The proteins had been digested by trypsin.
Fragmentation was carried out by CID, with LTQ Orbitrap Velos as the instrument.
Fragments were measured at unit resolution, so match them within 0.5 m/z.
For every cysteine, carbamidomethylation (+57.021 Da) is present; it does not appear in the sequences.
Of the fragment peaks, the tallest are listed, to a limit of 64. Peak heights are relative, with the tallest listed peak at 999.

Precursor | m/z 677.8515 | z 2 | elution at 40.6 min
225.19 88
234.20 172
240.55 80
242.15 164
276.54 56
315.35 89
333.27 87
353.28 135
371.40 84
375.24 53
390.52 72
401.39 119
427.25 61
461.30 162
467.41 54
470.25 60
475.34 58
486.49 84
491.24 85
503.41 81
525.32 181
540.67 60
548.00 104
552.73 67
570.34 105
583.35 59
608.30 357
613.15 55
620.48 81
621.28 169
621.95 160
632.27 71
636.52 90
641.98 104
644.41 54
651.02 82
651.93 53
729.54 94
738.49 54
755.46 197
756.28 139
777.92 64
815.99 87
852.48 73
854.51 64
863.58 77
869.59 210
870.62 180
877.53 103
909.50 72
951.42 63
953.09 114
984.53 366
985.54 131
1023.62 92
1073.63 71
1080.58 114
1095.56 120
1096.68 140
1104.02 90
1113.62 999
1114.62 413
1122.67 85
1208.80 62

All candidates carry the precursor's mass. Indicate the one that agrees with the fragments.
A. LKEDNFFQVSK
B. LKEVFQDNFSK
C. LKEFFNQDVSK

Candidate A. b and y ions with a match: 13 for A, 9 for B and 9 for C.

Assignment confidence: 99%
Ion assignments: 234.20 y2 +SK, 333.27 y3 +V, 461.30 y4 +Q, 608.30 y5 +F, 755.46 y6 +F, 869.59 y7 +N, 984.53 y8 +D, 1113.62 y9 +E, 621.28 y10^2 +K, 242.15 b2 +LK, 371.40 b3 +E, 1208.80 b10, 315.35 y3-18, 738.49 y6-17, 852.48 y7-17, 1095.56 y9-18, 225.19 b2-17, 353.28 b3-18, 583.35 b5-17, 877.53 b7-17, 985.54 y8 isotope, 1114.62 y9 isotope